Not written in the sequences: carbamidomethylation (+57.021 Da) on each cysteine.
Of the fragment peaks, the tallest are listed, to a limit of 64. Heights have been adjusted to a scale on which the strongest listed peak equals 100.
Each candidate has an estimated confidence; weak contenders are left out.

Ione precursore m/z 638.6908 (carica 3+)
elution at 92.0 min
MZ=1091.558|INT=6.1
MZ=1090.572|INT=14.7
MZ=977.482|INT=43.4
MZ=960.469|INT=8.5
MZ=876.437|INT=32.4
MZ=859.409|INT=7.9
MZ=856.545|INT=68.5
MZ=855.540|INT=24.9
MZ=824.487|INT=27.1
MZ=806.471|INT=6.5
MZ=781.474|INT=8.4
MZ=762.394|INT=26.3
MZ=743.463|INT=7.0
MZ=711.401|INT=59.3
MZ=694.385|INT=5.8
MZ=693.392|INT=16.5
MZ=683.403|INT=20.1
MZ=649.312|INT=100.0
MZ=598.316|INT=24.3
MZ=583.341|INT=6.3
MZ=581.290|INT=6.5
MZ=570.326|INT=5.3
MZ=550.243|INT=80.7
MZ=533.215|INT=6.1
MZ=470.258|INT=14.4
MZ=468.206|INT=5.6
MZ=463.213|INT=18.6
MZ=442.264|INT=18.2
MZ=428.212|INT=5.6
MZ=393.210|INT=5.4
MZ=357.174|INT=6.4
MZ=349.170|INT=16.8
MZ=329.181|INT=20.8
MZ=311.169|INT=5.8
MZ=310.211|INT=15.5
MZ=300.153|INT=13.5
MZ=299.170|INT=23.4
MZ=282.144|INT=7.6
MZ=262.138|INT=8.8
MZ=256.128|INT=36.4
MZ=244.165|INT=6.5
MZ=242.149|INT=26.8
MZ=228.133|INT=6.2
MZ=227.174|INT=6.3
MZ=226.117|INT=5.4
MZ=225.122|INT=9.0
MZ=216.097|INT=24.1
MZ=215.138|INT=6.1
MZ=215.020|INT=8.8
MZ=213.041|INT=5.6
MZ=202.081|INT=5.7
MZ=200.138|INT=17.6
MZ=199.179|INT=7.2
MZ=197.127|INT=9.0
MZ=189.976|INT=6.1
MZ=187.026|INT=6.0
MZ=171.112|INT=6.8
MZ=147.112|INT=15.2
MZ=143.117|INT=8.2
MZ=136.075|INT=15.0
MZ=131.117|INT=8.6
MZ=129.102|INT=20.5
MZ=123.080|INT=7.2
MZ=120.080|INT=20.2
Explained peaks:
147.11	y1 +K
262.14	y2 +D
349.17	y3 +S
463.21	y4 +N
550.24	y5 +S
649.31	y6 +V
762.39	y7 +I
876.44	y8 +N
977.48	y9 +T
1090.57	y10 +L
242.15	b2 +IQ
299.17	b3 +G
598.32	b6 +LEG
711.40	b7 +I
824.49	b8 +I
129.10	y1-H2O
533.22	y5-NH3
859.41	y8-NH3
225.12	b2-NH3
282.14	b3-NH3
581.29	b6-NH3
693.39	b7-H2O
806.47	b8-H2O
570.33	a6
683.40	a7
143.12	internal-GL-CO
171.11	internal-GL
197.13	internal-LT-H2O
199.18	internal-II-CO
200.14	internal-NI-CO
202.08	internal-SN
215.14	internal-LT
216.10	internal-TN
227.17	internal-II
228.13	internal-NI
300.15	internal-GLE
311.17	internal-LTN-H2O
329.18	internal-LTN
357.17	internal-GLEG
428.21	internal-QGLE
442.26	internal-ILTN
First choice: IQGLEGIILTNIVSNSDK
Assignment confidence: 0.99
Modified residues: none
Calculated mass: 1913.0470 Da
Share of listed intensity explained: 72%
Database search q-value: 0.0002
Residues whose order the peaks leave open: I1-Q2, L4-G6

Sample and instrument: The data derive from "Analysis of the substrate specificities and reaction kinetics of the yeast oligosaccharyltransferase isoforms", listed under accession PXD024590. Origin (species): Saccharomyces cerevisiae. Immunopurified OST complexes (Ost4-1D4 tag) digested by FASP with trypsin; for site occupancy, peptides deglycosylated with EndoH; C18 ZipTip desalting; nanoLC C18 on Q Exactive, HCD data-dependent MS/MS (400–2000 m/z for occupancy, 800–2000 m/z for glycoprofiling). Sample details: strain: BY4742 derivative; material: purified oligosaccharyltransferase complex; genotype: OST3 complex only (ost6 deletion, OST3 overexpression, OST4-1D4 tag); extract: tryptic peptides, EndoH deglycosylated. Digestion enzyme: trypsin. MS/MS on Q Exactive, fragmentation by HCD.